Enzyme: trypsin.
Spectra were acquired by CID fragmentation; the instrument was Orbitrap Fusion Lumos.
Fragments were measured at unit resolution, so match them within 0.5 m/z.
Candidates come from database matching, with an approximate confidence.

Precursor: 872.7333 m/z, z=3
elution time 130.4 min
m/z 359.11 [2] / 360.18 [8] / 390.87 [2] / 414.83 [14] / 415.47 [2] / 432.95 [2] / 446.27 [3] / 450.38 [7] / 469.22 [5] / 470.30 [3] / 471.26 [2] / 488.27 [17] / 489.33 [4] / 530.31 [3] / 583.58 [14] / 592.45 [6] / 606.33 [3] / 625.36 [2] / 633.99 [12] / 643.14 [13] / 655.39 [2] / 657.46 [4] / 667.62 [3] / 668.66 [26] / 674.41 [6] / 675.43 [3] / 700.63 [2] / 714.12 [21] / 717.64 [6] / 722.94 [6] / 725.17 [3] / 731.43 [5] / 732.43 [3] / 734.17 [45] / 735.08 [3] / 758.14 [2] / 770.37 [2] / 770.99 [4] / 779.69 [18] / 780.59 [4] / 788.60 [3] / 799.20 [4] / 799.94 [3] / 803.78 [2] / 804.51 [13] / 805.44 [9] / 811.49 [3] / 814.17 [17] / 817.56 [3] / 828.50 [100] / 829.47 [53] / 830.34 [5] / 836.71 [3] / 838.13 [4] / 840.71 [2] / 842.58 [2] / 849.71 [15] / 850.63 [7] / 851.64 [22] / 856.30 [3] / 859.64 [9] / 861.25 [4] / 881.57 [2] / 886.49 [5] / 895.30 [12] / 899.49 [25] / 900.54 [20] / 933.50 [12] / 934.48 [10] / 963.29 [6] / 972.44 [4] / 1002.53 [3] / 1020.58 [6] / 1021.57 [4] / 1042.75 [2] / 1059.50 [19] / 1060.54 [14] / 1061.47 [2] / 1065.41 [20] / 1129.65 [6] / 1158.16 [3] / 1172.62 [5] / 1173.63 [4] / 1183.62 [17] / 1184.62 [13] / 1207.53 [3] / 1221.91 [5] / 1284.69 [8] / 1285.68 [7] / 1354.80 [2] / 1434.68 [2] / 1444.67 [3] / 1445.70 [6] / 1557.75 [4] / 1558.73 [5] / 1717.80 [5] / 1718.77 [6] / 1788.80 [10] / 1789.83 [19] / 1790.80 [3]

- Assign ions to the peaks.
  360.18 (y3+); 414.83 (y7++); 446.27 (b2+); 488.27 (y4+); 489.33 (y4+ isotope); 530.31 (y9++); 643.14 (b9++); 657.46 (b4+); 674.41 (y5+); 675.43 (y5+ isotope); 714.12 (b10-H2O++); 722.94 (b10++); 731.43 (y6+); 779.69 (b11++); 804.51 (b5+); 828.50 (y7+); 829.47 (y7+ isotope); 842.58 (y14++); 859.64 (b12++); 881.57 (y8-H2O+); 895.30 (b13++); 899.49 (y8+); 933.50 (b6+); 1002.53 (b7-H2O+); 1020.58 (b7+); 1021.57 (b7+ isotope); 1059.50 (y9+); 1060.54 (y9+ isotope); 1065.41 (b16++); 1172.62 (y10+); 1173.63 (y10+ isotope); 1183.62 (b8+); 1184.62 (b8+ isotope); 1284.69 (b9+); 1285.68 (b9+ isotope); 1444.67 (b10+); 1557.75 (b11+); 1558.73 (b11+ isotope); 1717.80 (b12+); 1718.77 (b12+ isotope); 1788.80 (b13+)

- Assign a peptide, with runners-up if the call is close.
  (tmt)-ESPNFESYTC(cam)LC(cam)APGWQGQR
Reliability: firm, 99%

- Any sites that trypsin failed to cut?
  None.

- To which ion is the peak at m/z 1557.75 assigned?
  Identity of m/z 1557.75: b11+ - the first 11 residues (ESPNFESYTCL), charge 1+.

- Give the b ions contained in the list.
  b2, b4, b5, b6, b7, b8, b9, b10, b11, b12, b13 and b16.

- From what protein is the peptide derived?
  Neurogenic locus notch homolog protein 2 (NOTCH2, Q04721), residues 850 to 869.